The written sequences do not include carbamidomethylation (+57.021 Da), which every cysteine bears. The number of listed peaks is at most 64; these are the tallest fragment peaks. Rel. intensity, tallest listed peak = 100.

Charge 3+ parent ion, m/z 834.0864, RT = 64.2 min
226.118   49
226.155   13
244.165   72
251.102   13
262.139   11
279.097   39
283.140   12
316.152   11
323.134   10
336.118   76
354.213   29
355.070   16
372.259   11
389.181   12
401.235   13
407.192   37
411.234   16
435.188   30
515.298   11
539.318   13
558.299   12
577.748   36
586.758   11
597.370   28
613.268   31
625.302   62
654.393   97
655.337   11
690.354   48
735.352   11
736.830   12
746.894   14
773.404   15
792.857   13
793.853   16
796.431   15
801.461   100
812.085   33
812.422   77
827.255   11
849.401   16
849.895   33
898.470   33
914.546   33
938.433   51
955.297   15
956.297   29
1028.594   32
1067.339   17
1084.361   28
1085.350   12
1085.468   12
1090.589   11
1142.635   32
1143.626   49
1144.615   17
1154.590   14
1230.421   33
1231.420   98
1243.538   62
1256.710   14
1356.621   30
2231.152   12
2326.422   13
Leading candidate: QTQQRPTDMSALN(deam)NLFGPQKPK, medium, 75%; or QTQQRPTDMSALNN(deam)LFGPQKPK, very low, 10%
Measured neutral mass: 2499.237 Da
Labelled peaks (first sequence): 244.17 = y2; 372.26 = y3; 597.37 = y5; 654.39 = y6; 801.46 = y7; 401.24 = y7++; 914.55 = y8; 1028.59 = y9; 1143.63 = y10; 1256.71 = y11; 773.40 = y14++; 736.83 = b13++; 793.85 = b14++; 226.16 = y2-H2O; 625.30 = b5-NH3; 938.43 = b8-NH3; 283.14 = int GPQ; 354.21 = int PQK; 411.23 = int GPQK

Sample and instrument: The sample analysed here came from Homo sapiens. Conditions of this sample: strain: A549; material: cells; treatment: TNF-alpha; extract: FLAG-TNF receptor complex pull-down, in-gel digestion; method: SILAC labelling; fraction: 3. Peptides were produced with trypsin as the protease. The technique used to fragment the peptides was HCD.